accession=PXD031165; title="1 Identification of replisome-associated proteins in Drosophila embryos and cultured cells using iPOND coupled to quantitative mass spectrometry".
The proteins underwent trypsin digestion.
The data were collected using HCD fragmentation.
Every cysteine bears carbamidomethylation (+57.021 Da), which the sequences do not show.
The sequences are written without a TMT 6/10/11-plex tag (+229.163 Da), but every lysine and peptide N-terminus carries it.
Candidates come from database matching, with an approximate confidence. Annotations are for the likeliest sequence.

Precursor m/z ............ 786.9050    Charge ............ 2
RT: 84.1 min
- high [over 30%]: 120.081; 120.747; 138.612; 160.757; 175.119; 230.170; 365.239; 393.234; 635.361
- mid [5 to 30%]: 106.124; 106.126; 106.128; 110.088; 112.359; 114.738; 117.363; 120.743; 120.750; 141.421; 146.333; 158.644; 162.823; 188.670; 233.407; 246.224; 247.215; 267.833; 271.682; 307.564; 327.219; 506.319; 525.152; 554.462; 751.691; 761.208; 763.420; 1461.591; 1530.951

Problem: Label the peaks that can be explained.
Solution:
230.170 intact tag
393.234 b1
175.119 y1
120.081 immonium F
635.361 b3
365.239 a1
763.420 b4
506.319 b2

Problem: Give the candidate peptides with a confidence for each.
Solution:
1. YLEQIFSCQR, 0.98

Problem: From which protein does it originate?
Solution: Brahma-associated protein of 60 kDa (Bap60, Q9VYG2), residues 343 to 352.

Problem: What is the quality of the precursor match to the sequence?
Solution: The expected m/z is 786.9057, making the error -0.9 ppm.

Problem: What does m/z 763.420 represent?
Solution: Peak m/z 763.420 -> b4: the first 4 residues (YLEQ), charge 1+.